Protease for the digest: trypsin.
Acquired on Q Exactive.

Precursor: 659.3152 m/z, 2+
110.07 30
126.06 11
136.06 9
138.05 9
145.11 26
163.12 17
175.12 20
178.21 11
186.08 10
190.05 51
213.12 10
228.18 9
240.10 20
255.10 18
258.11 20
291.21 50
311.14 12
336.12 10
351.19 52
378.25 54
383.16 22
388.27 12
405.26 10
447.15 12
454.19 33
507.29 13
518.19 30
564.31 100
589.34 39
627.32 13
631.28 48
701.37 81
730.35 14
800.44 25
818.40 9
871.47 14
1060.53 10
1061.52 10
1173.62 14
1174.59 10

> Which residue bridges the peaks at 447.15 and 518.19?
The match is alanine (A): gap 71.04, residue mass 71.04.

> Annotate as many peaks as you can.
291.21 = y1 +K[+144.1021], 378.25 = y2 +S, 507.29 = y3 +E, 564.31 = y4 +G, 701.37 = y5 +H, 351.19 = y5(2+), 800.44 = y6 +V, 871.47 = y7 +A, 190.05 = b1 +[+42.0106]-M[+15.9949], 447.15 = b3 +EQ, 518.19 = b4 +A, 255.10 = b2-64, 383.16 = b3-64, 454.19 = b4-64, 627.32 = prec-64(2+), 240.10 = internal-EQ-18, 258.11 = internal-EQ, 110.07 = Imm-H, 145.11 = whole tag

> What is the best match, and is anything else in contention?
[+42.0106]-M[+15.9949]EQAVHGESK[+144.1021]
Chance of being right: 99%
Close rivals: none close